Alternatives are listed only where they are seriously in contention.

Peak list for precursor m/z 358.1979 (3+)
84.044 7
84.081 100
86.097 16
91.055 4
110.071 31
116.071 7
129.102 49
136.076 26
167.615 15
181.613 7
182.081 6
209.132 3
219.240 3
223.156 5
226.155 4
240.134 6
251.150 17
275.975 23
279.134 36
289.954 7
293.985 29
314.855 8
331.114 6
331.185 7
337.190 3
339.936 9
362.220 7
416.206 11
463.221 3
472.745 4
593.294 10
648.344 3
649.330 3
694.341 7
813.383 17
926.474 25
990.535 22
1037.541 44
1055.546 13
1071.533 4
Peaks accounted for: imm(K-NH3) = 84.081, y2 = 279.134, imm(H) = 110.071, imm(Y) = 136.076, y8-H2O = 926.474, y7-H2O = 813.383, imm(L/I) = 86.097, y7(2+) = 416.206, y5 = 593.294, b3-NH3(2+) = 181.613, y6 = 694.341, imm(E-H2O) = 84.044, b3-NH3 = 362.220, y1 = 182.081, y8(2+) = 472.745, b6-NH3 = 649.330, b6-H2O = 648.344
Putative peptide: KIHTGEKPY
Confidence: low, 60%
Close rivals: KLHTGEKPY (low, 40%)
The sequence fits with Ile and with Leu.

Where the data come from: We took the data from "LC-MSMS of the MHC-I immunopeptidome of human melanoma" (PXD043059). Taxon: Homo sapiens. Sample conditions: extract: MHC class I immunoprecipitated peptides. Digestion enzyme: none used. Instrument | orbitrap.